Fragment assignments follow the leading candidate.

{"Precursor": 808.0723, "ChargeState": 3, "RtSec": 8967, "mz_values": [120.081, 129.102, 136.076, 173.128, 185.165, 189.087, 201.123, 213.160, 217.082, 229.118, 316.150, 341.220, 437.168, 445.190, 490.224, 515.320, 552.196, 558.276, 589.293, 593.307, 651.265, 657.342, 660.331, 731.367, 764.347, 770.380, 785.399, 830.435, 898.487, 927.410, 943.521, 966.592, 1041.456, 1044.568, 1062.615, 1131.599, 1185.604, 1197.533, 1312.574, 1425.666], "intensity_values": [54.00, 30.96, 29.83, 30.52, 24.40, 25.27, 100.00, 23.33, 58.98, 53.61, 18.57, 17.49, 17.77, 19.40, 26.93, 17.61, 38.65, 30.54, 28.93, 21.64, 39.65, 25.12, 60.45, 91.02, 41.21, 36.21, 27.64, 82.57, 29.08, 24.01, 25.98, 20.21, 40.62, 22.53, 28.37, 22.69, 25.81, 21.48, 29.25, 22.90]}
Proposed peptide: unknown
Precursor neutral mass: 2421.195 Da

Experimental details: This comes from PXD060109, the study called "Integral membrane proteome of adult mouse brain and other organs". The sample was taken from Mus musculus. Recorded for this sample: genotype: wild type; material: skeletal muscle; extract: integral membrane fraction (carbonate-extracted); time: adult. The proteins underwent trypsin digestion.